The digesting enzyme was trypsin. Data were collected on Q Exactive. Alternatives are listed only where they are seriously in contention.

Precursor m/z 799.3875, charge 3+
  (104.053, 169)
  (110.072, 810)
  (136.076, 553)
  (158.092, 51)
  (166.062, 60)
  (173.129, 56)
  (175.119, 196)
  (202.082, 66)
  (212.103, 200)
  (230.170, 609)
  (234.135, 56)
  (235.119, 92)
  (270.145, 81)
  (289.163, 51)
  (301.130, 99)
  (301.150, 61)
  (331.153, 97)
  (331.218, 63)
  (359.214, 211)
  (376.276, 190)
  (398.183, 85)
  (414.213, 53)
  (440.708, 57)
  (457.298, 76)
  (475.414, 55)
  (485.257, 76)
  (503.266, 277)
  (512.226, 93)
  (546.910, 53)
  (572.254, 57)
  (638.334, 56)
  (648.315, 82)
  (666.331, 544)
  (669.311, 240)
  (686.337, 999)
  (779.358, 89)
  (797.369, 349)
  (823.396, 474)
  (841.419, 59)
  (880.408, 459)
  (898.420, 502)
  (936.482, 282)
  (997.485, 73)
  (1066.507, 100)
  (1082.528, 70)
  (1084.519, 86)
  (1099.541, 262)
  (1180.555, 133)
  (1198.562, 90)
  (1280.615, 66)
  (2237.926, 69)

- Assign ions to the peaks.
  175.12,y1 +R
289.16,y2 +N
686.34,y5 +PNW
823.40,y6 +H
936.48,y7 +I
1099.54,y8 +Y
359.21,b1 +(tmt)-E
797.37,b4 +QYM(ox)
898.42,b5 +T
997.49,b6 +V
1084.52,b7 +S
1198.56,b8 +N
158.09,y1-NH3
572.25,y4-NH3
669.31,y5-NH3
648.32,y10-NH3++
779.36,b4-H2O
880.41,b5-H2O
1066.51,b7-H2O
1180.56,b8-H2O
1280.62,b9-NH3
331.22,a1
202.08,int. SN
212.10,int. PN
235.12,int. HP
301.13,int. NW
301.15,int. VSN
398.18,int. PNW
414.21,int. YIH
512.23,int. PNWN
104.05,imm. M
110.07,imm. H
136.08,imm. Y
230.17,cleaved tag

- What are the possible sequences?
  (tmt)-EQYM(ox)TVSNVYIHPNWNR 99%

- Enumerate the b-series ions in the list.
  b1, b4, b5, b6, b7 and b8.

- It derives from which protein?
  pancreatic elastase (cela1.6, Q6AZC0), residues 98 to 114.

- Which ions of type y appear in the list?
  y1, y2, y5, y6, y7 and y8.